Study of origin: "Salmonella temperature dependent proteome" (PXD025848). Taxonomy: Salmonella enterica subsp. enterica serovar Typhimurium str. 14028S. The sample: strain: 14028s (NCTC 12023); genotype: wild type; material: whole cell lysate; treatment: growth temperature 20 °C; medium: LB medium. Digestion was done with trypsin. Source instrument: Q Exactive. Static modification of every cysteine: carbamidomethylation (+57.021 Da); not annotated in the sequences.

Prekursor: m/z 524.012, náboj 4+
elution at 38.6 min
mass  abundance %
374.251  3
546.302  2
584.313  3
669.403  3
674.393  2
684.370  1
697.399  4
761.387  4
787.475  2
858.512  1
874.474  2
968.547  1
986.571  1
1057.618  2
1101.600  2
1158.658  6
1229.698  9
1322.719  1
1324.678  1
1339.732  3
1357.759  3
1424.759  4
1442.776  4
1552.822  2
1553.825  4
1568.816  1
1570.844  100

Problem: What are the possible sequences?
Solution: MTTCNQQATAQALKGDARK 99%

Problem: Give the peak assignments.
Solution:
374.251 y3
546.302 y5
674.393 y6
787.475 y7
858.512 y8
968.547 y9-18
986.571 y9
1057.618 y10
1158.658 y11
1229.698 y12
1339.732 y13-18
1357.759 y13
Looks chimeric with: GQRELIIGDRQTGK (3+), giving b5 584.313, b6 697.399, y7 761.387, y8 874.474, b13 1424.759